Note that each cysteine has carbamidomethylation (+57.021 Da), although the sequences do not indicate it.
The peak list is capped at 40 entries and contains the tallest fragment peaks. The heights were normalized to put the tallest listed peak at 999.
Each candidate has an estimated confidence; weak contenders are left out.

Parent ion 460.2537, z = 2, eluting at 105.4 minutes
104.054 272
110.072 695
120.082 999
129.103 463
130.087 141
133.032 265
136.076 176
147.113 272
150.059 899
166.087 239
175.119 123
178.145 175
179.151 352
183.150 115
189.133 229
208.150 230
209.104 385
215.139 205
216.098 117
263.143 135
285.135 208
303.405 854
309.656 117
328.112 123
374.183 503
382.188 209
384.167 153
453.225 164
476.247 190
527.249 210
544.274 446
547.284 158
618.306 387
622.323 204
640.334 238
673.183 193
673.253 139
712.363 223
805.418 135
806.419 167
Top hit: LTTNNLLM (high, 99%)
Modified residues: none
Calculated mass: 918.4845 Da
Source protein: glycerol kinase (Gk2, Q961K9)
Species: Drosophila melanogaster
Observed mass: 918.493 Da
Peptide ends: one end was not made by the enzyme
Ions assigned:
immonium M	104.054
y_1	150.059
b_2	215.139
y_2	263.143
b_5-NH3	527.249
b_5	544.274
b_6-NH3	640.334

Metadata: The biological material was derived from Drosophila melanogaster. Peptides were generated by digestion with trypsin. Peptide fragmentation: HCD.